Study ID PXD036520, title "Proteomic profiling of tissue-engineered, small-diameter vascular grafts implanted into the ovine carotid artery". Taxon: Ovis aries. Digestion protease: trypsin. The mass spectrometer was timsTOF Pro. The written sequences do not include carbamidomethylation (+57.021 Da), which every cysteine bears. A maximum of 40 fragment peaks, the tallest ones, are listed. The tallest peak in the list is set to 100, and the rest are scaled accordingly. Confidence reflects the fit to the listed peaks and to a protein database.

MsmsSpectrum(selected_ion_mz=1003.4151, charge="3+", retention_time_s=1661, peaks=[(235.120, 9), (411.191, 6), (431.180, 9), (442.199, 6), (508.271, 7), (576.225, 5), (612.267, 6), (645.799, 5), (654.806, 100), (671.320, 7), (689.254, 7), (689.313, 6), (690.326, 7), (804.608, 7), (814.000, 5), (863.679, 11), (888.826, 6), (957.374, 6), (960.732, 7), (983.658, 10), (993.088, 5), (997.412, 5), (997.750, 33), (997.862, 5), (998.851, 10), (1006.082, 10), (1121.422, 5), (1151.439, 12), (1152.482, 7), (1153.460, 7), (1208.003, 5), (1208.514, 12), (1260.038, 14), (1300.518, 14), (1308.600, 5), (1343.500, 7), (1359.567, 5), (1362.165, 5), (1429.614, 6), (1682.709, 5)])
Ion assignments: int PH 235.12; y(4) 508.27; b(5)-H2O 576.23; y(11)-H2O^2 645.80; y(11)^2 654.81; b(6)-H2O 689.31; precursor-H2O^3 997.41; y(20)^2 1208.00; y(20)^2+i 1208.51; b(22)^2 1300.52; y(11) 1308.60
First choice: EYEATLEDCCAKDDPHACYATVFDK (toss-up)
Precursor neutral mass: 3007.223 Da